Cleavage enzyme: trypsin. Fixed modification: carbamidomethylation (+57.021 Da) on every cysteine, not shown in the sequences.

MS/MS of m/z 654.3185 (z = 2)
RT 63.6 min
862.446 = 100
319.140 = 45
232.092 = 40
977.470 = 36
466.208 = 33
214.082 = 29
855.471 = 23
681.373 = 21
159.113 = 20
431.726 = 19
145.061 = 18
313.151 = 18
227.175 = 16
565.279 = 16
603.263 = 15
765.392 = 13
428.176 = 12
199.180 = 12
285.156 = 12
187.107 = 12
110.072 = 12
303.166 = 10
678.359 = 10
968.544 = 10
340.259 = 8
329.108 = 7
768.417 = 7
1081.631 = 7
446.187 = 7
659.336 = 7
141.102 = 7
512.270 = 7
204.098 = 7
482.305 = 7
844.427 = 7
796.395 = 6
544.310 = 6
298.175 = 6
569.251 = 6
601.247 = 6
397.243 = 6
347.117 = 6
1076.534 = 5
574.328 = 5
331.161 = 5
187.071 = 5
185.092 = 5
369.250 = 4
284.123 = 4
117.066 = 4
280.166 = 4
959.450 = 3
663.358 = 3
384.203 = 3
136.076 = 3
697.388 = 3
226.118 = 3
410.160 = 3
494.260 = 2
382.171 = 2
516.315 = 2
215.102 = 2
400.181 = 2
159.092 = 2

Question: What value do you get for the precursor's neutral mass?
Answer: Multiplying (m/z − 1.00728) by 2 gives a neutral mass of 1306.622 Da.

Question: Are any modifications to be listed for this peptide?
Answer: The answer is no.

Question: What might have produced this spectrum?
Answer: SGSVDPSLVFHY 0.99

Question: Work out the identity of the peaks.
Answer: 319.14 = y2, 466.21 = y3, 565.28 = y4, 678.36 = y5, 765.39 = y6, 862.45 = y7, 431.73 = y7++, 977.47 = y8, 1076.53 = y9, 145.06 = b2, 232.09 = b3, 331.16 = b4, 446.19 = b5, 844.43 = y7-H2O, 214.08 = b3-H2O, 313.15 = b4-H2O, 428.18 = b5-H2O, 117.07 = a2, 204.10 = a3, 303.17 = a4, 159.11 = SV-CO internal, 185.09 = PS internal, 187.11 = SV internal, 215.10 = VD internal, 280.17 = PSL-H2O internal, 298.18 = PSL internal, 384.20 = VFH internal, 397.24 = PSLV internal, 544.31 = PSLVF internal, 681.37 = PSLVFH internal, 110.07 = imm. H, 136.08 = imm. Y

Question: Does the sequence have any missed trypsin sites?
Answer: Missed cleavages: none.

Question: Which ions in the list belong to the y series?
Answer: y2, y3, y4, y5, y6, y7, y8 and y9.

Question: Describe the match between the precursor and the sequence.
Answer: Error in ppm: +2.4 (calculated m/z 654.3170).

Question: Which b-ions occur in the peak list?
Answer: b2, b3, b4 and b5.